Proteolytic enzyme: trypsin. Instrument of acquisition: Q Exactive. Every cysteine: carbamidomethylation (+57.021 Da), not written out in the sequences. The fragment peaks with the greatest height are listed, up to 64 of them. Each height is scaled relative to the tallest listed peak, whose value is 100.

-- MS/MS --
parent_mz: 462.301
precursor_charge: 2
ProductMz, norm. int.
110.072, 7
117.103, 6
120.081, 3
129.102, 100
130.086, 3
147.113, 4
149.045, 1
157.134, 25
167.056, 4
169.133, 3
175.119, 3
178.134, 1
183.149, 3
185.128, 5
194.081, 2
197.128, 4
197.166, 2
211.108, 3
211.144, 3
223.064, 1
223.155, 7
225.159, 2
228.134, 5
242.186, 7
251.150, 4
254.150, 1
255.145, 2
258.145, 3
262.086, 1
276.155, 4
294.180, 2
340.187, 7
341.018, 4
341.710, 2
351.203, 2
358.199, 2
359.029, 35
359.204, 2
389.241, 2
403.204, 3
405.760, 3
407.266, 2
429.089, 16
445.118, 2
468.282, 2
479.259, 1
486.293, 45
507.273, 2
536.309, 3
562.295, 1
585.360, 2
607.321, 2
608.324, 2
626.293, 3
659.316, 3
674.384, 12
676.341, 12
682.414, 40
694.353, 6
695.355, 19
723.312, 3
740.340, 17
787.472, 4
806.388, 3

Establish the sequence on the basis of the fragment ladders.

With a charge of 2+, the precursor at m/z 462.301 amounts to 922.587 Da as a neutral molecule.

y series | from C-terminus | start H2O + H+ (19.018):
y1 147.113: +128.095 = K
y2 276.155: +129.042 = E
y3 389.241: +113.086 = L/I
y4 486.293: +97.052 = P
y5 585.360: +99.067 = V
y6 682.414: +97.054 = P
Subtract the last y ion from the whole peptide (MH+): 241.18 = possibly K + L/I

Result: [241.18 Da]PVPLEK, incomplete where a mass is shown. L stands for leucine or isoleucine, which have the same mass.

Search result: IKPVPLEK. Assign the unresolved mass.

- IK: calculated 241.179, observed 241.18
Whole peptide: calculated 922.585 Da, measured 922.587.

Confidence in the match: 0.99
Peak labels: y1-H2O = 129.102; y1-NH3 = 130.086; y1 = 147.113; b4-NH3^2+ = 211.144; b2-NH3 = 225.159; b2 = 242.186; y2-H2O = 258.145; y2 = 276.155; int PVP = 294.180; int PLE = 340.187; y6^2+ = 341.710; y3 = 389.241; y7^2+ = 405.760; int PVPL = 407.266; y4-H2O = 468.282; y4 = 486.293; int PVPLE = 536.309; y5 = 585.360; y6 = 682.414